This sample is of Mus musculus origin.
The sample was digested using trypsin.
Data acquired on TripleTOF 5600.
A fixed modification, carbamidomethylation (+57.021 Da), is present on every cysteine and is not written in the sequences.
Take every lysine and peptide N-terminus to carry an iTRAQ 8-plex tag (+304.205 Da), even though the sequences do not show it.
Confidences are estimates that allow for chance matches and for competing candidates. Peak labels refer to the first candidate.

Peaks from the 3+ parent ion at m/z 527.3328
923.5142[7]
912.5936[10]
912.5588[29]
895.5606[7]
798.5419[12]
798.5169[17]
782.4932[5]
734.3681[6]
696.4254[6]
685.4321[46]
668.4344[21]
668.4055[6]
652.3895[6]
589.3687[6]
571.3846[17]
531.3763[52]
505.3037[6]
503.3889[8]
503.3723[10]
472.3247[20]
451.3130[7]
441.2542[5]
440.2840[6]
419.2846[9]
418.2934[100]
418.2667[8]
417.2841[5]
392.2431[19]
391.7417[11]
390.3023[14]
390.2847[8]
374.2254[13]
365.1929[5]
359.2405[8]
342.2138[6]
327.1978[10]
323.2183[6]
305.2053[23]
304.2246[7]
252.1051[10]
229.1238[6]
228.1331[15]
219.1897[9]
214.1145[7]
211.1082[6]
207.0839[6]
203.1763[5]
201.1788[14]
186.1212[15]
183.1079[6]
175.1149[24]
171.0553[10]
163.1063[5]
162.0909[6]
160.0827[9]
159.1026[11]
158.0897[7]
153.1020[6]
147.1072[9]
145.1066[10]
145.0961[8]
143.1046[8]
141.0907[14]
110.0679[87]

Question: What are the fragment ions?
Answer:
| m/z | ion |
|---|---|
| 175.1149 | y1 +R |
| 359.2405 | y3 +LA |
| 472.3247 | y4 +I |
| 571.3846 | y5 +V |
| 685.4321 | y6 +N |
| 798.5169 | y7 +L |
| 912.5588 | y8 +N |
| 418.2934 | b1 +L |
| 531.3763 | b2 +I |
| 668.4344 | b3 +H |
| 391.7417 | b4^2+ +N |
| 895.5606 | b5 +L |
| 505.3037 | b6^2+ +N |
| 158.0897 | y1-17 |
| 229.1238 | y2-17 |
| 342.2138 | y3-17 |
| 668.4055 | y6-17 |
| 390.3023 | a1 |
| 503.3889 | a2 |
| 228.1331 | internal NL |
| 252.1051 | internal HN |
| 327.1978 | internal LNV |
| 365.1929 | internal IHN |
| 440.2840 | internal LNVI |
| 110.0679 | immonium H |

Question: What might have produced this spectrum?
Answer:
- LIHNLNVILAR (near certain, 99%)

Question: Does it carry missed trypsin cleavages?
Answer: No missed sites.

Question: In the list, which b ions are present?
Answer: b1, b2, b3, b4, b5 and b6.